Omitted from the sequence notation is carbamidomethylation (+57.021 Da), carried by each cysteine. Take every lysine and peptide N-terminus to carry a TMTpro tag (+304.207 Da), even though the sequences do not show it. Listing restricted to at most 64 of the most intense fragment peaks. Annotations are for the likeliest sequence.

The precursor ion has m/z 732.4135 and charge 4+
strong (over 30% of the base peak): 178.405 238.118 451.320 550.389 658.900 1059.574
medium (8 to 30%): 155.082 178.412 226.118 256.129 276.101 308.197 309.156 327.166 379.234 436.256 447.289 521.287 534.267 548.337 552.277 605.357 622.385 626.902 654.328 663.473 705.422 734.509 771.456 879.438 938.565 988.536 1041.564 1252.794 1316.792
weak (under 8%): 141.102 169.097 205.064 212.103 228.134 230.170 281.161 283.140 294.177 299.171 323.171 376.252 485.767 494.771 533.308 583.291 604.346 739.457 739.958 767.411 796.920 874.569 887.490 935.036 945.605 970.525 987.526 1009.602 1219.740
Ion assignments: 141.102 [int AP-CO] | 155.082 [int PG] | 169.097 [int AP] | 205.064 [int GM[Oxidation]] | 226.118 [int QP] | 238.118 [int PGT-H2O] | 256.129 [int PGT] | 276.101 [int AGM[Oxidation]] | 283.140 [int GQP] | 308.197 [int PPL] | 323.171 [int PGAP] | 327.166 [int PGTA] | 376.252 [b1] | 379.234 [int APPL] | 436.256 [int PPLAG] | 447.289 [b2] | 451.320 [y1] | 533.308 [int PGAPPL] | 548.337 [b3] | 550.389 [y2] | 583.291 [int PPLAGM[Oxidation]] | 605.357 [b4] | 626.902 [y10-CH4SO^2] | 658.900 [y10^2] | 663.473 [y3] | 734.509 [y4] | 739.457 [y13-CH4SO^2] | 739.958 [y13-CH4SO^2+i] | 771.456 [y13^2] | 874.569 [y6-CH4SO] | 887.490 [b7] | 938.565 [y6] | 945.605 [y7-CH4SO] | 970.525 [b8-H2O] | 988.536 [b8] | 1009.602 [y7] | 1041.564 [b9-H2O] | 1059.574 [b9] | 1219.740 [y9] | 1252.794 [y10-CH4SO] | 1316.792 [y10]
Interpretation: AATGQPGTAPAGTPGAPPLAGM[Oxidation]AIVK
Estimated confidence: 0.99
Theoretical neutral mass: 2925.6243 Da
Bond coverage: 16 of 25
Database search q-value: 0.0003
From protein: Transcription intermediary factor 1-beta (TRIM28, Q13263)
Residues: 529-554
Precursor neutral mass: 2925.625 Da
Peptide ends: one end was not made by the enzyme

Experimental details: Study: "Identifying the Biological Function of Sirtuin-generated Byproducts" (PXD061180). Sampled organism(s): Homo sapiens. Conditions of this sample: strain: HCT116; material: cell lysate; extract: soluble fraction after 48-58 °C heat gradient; multiplexed treatments: water control, O-acetyl-ADP-ribose, ADP-ribose, nicotinamide, NAD, AMP (1 mM each). Enzymatic digestion was performed using trypsin. Acquired on Orbitrap Fusion Lumos with HCD.